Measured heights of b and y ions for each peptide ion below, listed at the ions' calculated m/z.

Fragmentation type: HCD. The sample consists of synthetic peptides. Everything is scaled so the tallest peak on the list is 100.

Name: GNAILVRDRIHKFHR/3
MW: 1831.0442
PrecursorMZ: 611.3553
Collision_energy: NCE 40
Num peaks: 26
172.072 80 b2+
175.119 100 y1+
243.109 74 b3+
294.174 3 y4++
312.178 13 y2+
356.193 12 b4+
362.704 10 y5++
419.246 2 y6++
459.246 20 y3+
469.277 1 b5+
497.296 25 y7++
498.291 11 b9++
554.810 7 y8++
587.341 21 y4+
623.362 8 b11++
682.395 3 y10++
687.410 11 b12++
724.400 18 y5+
738.937 5 y11++
760.944 5 b13++
795.479 2 y12++
829.474 13 b14++
830.997 2 y13++
837.484 12 y6+
839.473 16 b8+
1245.717 2 b11+

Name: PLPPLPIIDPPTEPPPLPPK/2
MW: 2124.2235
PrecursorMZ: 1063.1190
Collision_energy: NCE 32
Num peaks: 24
147.113 2 y1+
211.144 18 b2+
244.166 6 y2+
308.197 51 b3+
341.218 63 y3+
405.250 17 b4+
518.334 23 b5+
551.355 3 y5+
585.332 2 y11++
615.386 1 b6+
648.408 7 y6+
728.471 4 b7+
745.461 46 y7+
804.456 4 y15++
841.555 3 b8+
956.582 10 b9+
958.051 100 y18++
1072.604 2 y10+
1169.656 58 y11+
1284.683 4 y12+
1380.777 2 b13+
1397.767 2 y13+
1574.883 3 b15+
1607.904 5 y15+

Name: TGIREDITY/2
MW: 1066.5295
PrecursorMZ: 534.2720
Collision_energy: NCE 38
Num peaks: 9
159.076 2 b2+
182.081 36 y1+
283.129 14 y2+
336.669 4 b6++
428.262 3 b4+
557.304 2 b5+
672.331 100 b6+
785.415 21 b7+
886.463 5 b8+

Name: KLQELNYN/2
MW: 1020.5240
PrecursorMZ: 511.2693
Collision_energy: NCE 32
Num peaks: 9
133.061 100 y1+
242.186 8 b2+
296.124 36 y2+
370.245 17 b3+
410.167 2 y3+
499.287 30 b4+
612.372 29 b5+
726.414 43 b6+
889.478 18 b7+

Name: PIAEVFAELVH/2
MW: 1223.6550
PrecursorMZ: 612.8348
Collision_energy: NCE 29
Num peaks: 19
156.077 95 y1+
211.144 100 b2+
255.145 27 y2+
282.181 44 b3+
368.229 15 y3+
411.224 49 b4+
497.272 9 y4+
510.292 22 b5+
568.309 16 y5+
657.361 6 b6+
715.377 31 y6+
728.398 4 b7+
814.446 18 y7+
857.440 9 b8+
943.488 15 y8+
970.524 7 b9+
1014.525 66 y9+
1069.593 2 b10+
1127.609 9 y10+

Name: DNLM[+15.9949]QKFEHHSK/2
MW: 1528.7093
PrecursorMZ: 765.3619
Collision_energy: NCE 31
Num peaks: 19
147.113 43 y1+
230.077 100 b2+
234.145 65 y2+
343.161 57 b3+
371.204 100 y3+
490.197 18 b4+
508.263 57 y4+
520.767 18 y8++
594.285 43 y9++
637.305 35 y5+
648.793 31 b10++
650.827 27 y10++
692.309 61 b11++
707.848 47 y11++
784.374 100 y6+
912.469 69 y7+
1040.527 37 y8+
1159.520 61 b9+
1187.563 16 y9+

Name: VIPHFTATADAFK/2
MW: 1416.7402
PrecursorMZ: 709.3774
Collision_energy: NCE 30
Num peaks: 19
147.113 10 y1+
213.160 5 b2+
294.181 5 y2+
365.218 7 y3+
447.271 2 b4+
480.245 2 y4+
551.282 2 y5+
554.775 37 y10++
603.301 100 y11++
652.330 5 y6+
659.843 3 y12++
723.367 6 y7+
824.415 20 y8+
971.483 40 y9+
1053.536 1 b10+
1108.542 6 y10+
1124.573 2 b11+
1205.595 14 y11+
1271.642 2 b12+

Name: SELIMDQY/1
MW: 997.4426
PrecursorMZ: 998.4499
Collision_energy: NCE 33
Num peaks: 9
217.082 50 b2+
310.140 8 y2+
330.166 100 b3+
425.167 4 y3+
443.250 22 b4+
556.207 3 y4+
574.291 3 b5+
669.291 1 y5+
689.317 2 b6+

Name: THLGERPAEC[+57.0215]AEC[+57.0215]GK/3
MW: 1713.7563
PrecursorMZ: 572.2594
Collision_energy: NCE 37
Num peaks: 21
147.113 15 y1+
204.134 31 y2+
239.114 100 b2+
352.198 22 b3+
364.165 38 y3+
493.208 5 y4+
511.208 1 y9++
564.245 7 y5+
576.267 7 b10++
589.258 6 y10++
611.785 7 b11++
653.779 3 y11++
676.307 2 b12++
682.290 62 y12++
694.363 1 b6+
724.275 7 y6+
738.832 90 y13++
807.362 2 y14++
853.318 4 y7+
924.355 2 y8+
1021.408 12 y9+

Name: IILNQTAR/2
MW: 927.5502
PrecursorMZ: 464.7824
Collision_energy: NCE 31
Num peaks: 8
175.119 5 y1+
227.175 22 b2+
246.156 2 y2+
347.204 5 y3+
475.262 8 y4+
589.305 31 y5+
702.389 100 y6+
815.473 14 y7+

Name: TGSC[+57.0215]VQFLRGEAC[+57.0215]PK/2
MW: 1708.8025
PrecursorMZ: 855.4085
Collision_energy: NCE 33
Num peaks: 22
147.113 18 y1+
159.076 9 b2+
244.166 100 y2+
404.196 20 y3+
406.139 10 b4+
475.233 17 y4+
505.208 8 b5+
652.843 6 y11++
661.297 11 y6+
732.858 10 y12++
776.374 11 y13++
804.885 8 y14++
817.398 15 y7+
930.483 11 y8+
1049.520 12 b9+
1077.551 30 y9+
1205.609 36 y10+
1235.584 24 b11+
1304.678 12 y11+
1306.621 22 b12+
1464.709 4 y12+
1466.651 56 b13+

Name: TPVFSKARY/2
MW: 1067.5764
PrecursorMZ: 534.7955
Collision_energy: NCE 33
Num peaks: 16
182.081 8 y1+
199.108 22 b2+
298.176 16 b3+
312.677 1 y5++
338.182 5 y2+
386.211 9 y6++
409.219 10 y3+
435.745 12 y7++
444.259 5 b8++
445.245 4 b4+
484.272 64 y8++
537.314 10 y4+
624.346 50 y5+
771.415 100 y6+
870.483 47 y7+
967.536 6 y8+

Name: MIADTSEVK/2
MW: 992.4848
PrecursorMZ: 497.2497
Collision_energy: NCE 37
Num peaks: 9
147.113 25 y1+
245.132 27 b2+
246.181 47 y2+
375.224 9 y3+
462.256 18 y4+
563.304 43 y5+
678.330 24 y6+
749.368 100 y7+
862.452 16 y8+